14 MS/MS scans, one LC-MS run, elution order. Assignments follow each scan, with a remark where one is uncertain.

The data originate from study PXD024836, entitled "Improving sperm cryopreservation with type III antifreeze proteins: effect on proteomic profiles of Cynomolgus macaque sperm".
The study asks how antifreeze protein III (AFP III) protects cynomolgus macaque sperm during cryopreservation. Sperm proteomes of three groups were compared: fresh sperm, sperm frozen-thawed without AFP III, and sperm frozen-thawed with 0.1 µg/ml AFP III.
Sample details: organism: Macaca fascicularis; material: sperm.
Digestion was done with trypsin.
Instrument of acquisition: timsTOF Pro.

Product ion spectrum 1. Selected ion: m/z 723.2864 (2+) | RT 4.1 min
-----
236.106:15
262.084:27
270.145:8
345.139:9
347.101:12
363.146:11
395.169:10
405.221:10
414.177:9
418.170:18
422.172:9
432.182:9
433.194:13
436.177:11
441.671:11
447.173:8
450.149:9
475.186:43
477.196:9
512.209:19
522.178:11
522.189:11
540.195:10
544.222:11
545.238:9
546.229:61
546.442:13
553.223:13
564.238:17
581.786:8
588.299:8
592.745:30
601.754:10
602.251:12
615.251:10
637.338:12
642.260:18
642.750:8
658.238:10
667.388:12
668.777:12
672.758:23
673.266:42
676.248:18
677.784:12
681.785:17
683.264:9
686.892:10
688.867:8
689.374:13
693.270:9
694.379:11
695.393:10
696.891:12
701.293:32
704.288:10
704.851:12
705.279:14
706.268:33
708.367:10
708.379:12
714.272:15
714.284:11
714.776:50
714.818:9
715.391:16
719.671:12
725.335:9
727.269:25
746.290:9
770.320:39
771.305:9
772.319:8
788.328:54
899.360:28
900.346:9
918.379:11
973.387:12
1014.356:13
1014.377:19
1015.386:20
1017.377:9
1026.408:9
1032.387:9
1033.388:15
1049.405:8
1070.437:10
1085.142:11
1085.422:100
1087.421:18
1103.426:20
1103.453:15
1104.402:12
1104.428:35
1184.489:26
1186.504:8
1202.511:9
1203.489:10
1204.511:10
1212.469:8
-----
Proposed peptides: no peptide assigned
Neutral mass: 1444.558 Da

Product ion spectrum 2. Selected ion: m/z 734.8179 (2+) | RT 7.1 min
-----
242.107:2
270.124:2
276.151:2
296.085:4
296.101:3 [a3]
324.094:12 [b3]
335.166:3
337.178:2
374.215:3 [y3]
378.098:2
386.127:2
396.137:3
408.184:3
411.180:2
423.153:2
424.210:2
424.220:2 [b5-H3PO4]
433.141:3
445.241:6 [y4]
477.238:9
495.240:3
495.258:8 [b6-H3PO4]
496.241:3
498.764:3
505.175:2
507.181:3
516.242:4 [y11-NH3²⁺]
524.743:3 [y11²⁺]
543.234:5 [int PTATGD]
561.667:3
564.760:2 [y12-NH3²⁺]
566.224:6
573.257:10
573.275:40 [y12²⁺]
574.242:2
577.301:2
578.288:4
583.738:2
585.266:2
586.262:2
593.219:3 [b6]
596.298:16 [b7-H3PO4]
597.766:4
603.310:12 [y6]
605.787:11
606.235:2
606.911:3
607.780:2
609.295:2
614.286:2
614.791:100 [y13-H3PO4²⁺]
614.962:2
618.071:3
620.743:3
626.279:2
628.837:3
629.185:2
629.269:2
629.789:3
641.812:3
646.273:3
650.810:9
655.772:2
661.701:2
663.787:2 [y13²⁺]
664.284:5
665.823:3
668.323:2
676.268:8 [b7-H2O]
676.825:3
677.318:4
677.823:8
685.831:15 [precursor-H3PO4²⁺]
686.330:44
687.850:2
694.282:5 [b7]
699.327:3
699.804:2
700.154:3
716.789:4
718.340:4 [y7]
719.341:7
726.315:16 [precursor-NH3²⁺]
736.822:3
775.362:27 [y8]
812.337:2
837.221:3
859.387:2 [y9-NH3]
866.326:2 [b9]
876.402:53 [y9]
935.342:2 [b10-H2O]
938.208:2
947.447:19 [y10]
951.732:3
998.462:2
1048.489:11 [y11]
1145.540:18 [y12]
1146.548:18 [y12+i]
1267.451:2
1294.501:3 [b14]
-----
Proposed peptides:
  AAT(+79.97)PTATGDSAAAQR 0.99
Modifications: phosphorylation on T3
Molecular formula: C55H94N19O26P
Bonds covered: 11 of 14
Neutral mass: 1467.621 Da

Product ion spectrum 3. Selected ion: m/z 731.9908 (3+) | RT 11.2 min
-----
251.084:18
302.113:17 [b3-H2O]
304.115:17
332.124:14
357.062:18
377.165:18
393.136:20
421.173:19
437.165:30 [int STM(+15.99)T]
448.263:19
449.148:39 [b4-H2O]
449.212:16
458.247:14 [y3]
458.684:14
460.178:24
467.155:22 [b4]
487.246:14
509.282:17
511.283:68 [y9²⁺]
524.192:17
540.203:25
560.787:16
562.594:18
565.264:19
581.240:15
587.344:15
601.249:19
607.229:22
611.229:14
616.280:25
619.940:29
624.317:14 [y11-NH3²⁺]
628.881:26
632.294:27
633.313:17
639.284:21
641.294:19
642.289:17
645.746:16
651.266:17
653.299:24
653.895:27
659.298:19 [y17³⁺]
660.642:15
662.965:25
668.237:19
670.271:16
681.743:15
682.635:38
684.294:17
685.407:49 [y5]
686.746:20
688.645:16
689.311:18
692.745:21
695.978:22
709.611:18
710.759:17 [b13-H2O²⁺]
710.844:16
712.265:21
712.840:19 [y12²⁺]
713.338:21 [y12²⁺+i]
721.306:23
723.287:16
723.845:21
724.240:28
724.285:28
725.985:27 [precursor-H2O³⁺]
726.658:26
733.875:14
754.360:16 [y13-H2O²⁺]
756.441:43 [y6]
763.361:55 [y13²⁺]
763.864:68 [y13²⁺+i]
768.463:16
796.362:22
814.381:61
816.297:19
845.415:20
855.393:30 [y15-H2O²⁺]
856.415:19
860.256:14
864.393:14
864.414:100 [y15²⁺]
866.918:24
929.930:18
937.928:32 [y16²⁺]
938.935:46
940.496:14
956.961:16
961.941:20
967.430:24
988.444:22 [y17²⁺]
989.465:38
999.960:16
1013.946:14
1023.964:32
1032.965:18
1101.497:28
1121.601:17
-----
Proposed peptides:
  MSTM(+15.99)TTTC(+57.02)QDAGHAVKPWR 0.90
  M(+15.99)STMTTTC(+57.02)QDAGHAVKPWR 0.05
The doubt is over which residue is modified.
Modifications: oxidation on M4 and carbamidomethylation on C8
Molecular formula: C90H144N28O30S3
Bonds covered: 9 of 18
Neutral mass: 2192.951 Da

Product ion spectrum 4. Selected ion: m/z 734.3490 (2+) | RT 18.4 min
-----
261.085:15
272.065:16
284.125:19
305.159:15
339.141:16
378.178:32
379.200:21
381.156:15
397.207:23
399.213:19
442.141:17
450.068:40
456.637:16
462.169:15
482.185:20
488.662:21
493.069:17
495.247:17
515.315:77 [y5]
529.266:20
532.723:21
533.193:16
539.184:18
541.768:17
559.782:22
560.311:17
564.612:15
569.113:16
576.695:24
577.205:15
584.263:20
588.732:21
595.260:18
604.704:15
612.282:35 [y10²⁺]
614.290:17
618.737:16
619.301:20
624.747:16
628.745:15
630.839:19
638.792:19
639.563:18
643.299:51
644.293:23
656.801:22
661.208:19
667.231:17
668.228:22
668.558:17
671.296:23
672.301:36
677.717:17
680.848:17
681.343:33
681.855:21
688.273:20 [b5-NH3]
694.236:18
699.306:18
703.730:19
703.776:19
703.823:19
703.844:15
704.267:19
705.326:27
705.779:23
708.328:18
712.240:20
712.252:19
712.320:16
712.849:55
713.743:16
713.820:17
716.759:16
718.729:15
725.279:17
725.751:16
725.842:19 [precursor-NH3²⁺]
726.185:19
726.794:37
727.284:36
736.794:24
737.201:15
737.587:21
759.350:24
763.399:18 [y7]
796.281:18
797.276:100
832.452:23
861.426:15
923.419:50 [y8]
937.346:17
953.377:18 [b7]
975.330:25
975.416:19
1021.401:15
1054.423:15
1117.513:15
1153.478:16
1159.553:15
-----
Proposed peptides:
  IMEK(+43.01)C(+57.02)TM(+15.99)PLTGK 0.35
Neutral mass: 1466.683 Da

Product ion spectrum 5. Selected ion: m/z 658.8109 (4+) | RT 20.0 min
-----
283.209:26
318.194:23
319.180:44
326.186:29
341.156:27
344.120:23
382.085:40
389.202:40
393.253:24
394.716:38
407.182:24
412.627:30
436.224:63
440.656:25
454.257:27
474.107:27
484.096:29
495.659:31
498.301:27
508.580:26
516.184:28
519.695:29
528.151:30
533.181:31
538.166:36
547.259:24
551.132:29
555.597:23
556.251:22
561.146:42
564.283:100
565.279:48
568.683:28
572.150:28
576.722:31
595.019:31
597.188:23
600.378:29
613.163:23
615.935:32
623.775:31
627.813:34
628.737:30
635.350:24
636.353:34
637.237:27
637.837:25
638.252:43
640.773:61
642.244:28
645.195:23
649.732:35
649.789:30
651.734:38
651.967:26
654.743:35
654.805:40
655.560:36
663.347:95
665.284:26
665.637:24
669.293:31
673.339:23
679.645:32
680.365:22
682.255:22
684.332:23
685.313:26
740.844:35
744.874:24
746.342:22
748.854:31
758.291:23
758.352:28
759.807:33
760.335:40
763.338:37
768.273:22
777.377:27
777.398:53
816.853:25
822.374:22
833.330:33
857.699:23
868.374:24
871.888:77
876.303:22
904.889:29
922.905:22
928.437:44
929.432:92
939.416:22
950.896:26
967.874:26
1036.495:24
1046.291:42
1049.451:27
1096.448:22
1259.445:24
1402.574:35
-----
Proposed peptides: no peptide assigned
Neutral mass: 2631.214 Da

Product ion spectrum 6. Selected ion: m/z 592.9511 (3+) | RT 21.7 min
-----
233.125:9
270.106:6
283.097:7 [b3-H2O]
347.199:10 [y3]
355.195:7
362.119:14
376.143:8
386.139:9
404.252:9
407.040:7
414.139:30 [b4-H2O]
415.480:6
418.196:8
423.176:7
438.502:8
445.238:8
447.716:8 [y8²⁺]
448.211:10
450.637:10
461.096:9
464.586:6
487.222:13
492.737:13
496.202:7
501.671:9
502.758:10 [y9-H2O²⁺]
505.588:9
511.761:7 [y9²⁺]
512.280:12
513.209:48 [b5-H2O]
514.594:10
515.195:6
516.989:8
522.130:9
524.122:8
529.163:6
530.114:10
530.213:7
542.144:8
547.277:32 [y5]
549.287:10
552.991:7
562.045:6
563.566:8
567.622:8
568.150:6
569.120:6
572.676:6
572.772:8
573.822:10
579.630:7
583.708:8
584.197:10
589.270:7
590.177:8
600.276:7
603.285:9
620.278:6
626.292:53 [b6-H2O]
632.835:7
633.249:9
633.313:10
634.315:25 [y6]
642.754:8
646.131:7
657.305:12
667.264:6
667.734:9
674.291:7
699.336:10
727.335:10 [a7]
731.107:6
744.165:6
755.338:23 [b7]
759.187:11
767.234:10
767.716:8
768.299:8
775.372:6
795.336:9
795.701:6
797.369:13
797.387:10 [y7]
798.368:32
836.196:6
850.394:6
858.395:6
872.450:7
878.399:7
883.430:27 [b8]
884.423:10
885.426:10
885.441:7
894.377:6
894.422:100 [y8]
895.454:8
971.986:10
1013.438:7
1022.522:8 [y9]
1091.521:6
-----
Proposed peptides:
  QGDMVLE(-18.01)KPYSEATAR 0.40
  QGD(-18.01)MVLEKPYSEATAR 0.40
The doubt is over which residue is modified.
Neutral mass: 1775.831 Da

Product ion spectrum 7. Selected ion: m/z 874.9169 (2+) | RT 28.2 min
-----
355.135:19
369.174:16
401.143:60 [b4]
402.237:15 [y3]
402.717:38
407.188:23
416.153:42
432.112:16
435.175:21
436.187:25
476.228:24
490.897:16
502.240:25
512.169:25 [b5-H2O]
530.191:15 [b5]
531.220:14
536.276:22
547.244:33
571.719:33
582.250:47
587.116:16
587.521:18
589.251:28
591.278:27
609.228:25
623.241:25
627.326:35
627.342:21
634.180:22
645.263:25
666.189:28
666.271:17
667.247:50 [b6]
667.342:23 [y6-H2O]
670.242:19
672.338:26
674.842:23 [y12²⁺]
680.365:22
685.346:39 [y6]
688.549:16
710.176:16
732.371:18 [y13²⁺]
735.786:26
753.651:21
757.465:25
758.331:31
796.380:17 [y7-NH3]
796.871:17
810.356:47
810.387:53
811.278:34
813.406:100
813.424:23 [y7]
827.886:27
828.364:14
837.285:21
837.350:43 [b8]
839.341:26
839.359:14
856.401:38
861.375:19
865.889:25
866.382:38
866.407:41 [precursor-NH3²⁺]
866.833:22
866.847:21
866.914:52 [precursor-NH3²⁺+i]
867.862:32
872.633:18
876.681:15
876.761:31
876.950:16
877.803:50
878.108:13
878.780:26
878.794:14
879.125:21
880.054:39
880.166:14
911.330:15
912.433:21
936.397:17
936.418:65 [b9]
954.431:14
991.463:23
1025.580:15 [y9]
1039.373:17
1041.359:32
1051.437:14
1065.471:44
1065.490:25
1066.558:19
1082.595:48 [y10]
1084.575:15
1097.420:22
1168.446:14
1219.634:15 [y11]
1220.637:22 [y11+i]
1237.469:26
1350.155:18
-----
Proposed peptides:
  PGMDEHGLVQPGEVQR 0.85
Modifications: none
Molecular formula: C73H117N23O25S
Bonds covered: 9 of 15
Neutral mass: 1747.819 Da

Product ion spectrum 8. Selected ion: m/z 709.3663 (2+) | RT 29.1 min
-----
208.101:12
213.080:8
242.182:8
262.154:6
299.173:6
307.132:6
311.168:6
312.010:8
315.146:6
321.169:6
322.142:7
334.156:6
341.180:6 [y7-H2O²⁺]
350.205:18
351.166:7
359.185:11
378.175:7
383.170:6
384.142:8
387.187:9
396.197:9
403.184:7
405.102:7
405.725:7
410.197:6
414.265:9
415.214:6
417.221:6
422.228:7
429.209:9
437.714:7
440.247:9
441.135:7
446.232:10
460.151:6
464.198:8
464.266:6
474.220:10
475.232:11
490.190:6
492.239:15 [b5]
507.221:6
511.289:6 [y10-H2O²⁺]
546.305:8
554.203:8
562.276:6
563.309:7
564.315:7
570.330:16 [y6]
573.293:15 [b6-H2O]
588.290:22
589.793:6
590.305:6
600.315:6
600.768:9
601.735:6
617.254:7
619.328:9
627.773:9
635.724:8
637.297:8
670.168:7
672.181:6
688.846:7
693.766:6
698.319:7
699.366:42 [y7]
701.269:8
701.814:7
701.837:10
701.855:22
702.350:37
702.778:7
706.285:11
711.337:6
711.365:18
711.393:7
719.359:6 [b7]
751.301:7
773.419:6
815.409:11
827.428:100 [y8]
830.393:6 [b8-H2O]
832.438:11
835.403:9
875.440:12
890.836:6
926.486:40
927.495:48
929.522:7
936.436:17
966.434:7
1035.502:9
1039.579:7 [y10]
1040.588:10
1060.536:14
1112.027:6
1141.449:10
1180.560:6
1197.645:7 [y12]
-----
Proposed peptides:
  GYGTLVQEGGAPIR 0.90
Modifications: none
Molecular formula: C62H100N18O20
Bonds covered: 6 of 13
Neutral mass: 1416.718 Da

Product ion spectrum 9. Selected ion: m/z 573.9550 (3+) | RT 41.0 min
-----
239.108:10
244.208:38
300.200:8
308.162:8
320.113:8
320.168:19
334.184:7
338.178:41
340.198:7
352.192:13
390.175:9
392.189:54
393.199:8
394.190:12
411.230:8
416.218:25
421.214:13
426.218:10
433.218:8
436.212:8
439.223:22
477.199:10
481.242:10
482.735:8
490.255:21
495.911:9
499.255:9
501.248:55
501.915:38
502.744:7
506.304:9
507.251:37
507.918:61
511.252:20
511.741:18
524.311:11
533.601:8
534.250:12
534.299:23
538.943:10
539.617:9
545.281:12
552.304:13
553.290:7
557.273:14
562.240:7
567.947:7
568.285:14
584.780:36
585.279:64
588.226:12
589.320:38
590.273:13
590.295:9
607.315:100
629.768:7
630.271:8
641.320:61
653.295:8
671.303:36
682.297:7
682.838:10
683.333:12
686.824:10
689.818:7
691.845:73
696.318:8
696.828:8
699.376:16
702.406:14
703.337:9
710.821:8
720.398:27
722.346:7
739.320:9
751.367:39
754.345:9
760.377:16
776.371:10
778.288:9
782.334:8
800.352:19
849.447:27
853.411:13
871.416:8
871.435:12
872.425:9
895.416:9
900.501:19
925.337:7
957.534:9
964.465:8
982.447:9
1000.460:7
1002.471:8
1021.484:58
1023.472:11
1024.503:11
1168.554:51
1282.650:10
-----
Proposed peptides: unknown
Neutral mass: 1718.843 Da

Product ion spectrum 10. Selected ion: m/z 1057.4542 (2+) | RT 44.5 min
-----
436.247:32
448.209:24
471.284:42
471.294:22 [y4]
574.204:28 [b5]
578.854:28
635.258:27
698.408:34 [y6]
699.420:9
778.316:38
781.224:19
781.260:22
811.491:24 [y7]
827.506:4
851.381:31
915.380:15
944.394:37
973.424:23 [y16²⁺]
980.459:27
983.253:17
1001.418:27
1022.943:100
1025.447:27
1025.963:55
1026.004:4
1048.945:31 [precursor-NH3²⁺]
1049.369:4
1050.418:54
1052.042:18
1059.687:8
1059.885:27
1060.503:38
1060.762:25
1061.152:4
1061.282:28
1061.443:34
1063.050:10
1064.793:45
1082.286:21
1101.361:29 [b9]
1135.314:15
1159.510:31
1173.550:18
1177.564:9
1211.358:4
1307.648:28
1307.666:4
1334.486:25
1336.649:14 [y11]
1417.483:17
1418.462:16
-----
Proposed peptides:
  APNMC(+57.02)GM(+15.99)YC(+57.02)SDLLNPNLK 0.60
  APNM(+15.99)C(+57.02)GMYC(+57.02)SDLLNPNLK 0.10
The doubt is over which residue is modified.
Neutral mass: 2112.894 Da

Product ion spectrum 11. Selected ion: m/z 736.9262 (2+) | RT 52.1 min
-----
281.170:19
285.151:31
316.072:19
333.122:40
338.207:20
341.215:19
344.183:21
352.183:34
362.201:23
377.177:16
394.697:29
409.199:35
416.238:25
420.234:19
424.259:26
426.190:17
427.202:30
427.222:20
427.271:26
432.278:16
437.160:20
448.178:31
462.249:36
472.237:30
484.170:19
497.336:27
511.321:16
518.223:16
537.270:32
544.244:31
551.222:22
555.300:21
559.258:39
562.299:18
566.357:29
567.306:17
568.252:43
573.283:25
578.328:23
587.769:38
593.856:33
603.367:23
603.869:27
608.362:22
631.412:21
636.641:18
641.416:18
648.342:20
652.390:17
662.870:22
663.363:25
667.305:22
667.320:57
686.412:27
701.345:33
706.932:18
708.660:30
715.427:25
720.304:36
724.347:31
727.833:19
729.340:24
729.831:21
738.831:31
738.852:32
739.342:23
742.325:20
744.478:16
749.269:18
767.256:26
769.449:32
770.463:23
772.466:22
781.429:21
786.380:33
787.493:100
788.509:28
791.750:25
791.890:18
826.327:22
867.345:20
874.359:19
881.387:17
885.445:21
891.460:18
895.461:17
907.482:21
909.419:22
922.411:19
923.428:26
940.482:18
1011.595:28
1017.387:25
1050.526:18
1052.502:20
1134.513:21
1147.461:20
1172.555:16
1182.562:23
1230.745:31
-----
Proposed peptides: none found
Neutral mass: 1471.838 Da

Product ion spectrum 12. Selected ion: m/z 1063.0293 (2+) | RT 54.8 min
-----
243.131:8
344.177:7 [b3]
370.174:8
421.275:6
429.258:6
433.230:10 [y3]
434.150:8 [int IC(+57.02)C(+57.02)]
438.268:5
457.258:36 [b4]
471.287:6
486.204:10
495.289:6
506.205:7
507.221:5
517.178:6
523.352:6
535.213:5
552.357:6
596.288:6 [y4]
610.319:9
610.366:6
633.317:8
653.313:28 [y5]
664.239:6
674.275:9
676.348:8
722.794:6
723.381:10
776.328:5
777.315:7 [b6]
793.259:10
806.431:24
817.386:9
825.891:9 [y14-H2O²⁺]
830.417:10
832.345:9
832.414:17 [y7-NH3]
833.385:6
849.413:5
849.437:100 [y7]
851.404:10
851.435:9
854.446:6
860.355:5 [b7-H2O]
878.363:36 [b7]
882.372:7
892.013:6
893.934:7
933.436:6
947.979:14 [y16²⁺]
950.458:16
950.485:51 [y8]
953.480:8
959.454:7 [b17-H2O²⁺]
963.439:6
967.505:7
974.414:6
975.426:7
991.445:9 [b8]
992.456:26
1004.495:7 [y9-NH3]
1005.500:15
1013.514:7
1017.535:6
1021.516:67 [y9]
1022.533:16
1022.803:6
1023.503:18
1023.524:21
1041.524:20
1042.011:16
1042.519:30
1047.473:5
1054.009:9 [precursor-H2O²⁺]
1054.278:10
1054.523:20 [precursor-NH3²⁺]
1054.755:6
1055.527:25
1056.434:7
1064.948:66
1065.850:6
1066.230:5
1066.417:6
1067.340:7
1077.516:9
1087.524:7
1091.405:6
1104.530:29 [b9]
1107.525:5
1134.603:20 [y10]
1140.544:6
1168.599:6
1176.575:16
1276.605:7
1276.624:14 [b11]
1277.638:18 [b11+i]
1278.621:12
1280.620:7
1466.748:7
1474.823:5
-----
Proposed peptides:
  TEIIC(+57.02)C(+57.02)TLIATPVGYDKK(+43.01) 0.55
  TEIIC(+57.02)C(+57.02)TLIATPVGYDK(+43.01)K 0.35
The doubt is over which residue is modified.
Neutral mass: 2124.044 Da

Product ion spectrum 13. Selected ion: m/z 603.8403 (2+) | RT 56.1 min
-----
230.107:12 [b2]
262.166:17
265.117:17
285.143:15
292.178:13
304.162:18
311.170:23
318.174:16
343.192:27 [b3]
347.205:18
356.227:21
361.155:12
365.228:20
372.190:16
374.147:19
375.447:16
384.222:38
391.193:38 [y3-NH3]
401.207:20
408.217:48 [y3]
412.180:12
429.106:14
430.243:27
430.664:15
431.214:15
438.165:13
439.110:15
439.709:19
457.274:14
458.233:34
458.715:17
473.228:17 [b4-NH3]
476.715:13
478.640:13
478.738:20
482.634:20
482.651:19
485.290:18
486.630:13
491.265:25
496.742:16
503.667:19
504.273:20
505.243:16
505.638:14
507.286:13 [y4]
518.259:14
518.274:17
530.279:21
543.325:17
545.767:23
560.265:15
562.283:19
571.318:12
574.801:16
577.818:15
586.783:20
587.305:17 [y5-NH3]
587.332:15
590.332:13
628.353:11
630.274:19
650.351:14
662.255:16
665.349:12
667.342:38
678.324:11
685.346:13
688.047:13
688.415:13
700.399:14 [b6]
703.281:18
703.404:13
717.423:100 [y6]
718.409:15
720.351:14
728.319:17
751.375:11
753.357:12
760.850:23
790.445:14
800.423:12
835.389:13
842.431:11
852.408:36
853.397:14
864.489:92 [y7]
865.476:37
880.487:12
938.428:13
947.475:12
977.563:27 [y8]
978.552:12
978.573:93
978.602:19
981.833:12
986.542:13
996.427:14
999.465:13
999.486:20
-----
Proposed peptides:
  TQIFLPVNFK 0.95
Modifications: none
Molecular formula: C59H91N13O14
Bonds covered: 5 of 9
Neutral mass: 1205.666 Da

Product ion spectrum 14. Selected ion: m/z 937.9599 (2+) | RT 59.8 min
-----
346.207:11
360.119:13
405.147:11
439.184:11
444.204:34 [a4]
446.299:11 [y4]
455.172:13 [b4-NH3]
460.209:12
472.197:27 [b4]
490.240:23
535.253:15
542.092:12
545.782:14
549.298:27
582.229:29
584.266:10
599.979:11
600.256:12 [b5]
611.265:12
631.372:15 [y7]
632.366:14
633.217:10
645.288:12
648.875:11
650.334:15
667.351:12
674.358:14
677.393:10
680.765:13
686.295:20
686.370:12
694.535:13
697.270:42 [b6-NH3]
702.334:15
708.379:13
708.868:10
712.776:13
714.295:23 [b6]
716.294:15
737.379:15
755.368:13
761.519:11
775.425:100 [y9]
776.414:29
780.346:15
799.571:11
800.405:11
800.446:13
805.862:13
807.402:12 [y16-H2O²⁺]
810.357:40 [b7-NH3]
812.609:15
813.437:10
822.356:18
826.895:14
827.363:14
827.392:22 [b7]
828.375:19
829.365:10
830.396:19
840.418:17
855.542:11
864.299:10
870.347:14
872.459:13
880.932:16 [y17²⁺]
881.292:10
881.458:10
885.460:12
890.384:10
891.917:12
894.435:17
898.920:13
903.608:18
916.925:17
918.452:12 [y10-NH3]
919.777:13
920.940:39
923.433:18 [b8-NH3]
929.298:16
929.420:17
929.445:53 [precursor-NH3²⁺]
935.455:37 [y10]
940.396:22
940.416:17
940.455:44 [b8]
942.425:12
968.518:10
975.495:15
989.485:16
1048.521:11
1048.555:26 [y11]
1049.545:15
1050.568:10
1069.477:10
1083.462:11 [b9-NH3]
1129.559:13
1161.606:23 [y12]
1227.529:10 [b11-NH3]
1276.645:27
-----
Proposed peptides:
  NEN(+0.98)LQNLLC(+57.02)GSGAGVISK 0.70
  N(+0.98)ENLQNLLC(+57.02)GSGAGVISK 0.15
The doubt is over which residue is modified.
Neutral mass: 1873.905 Da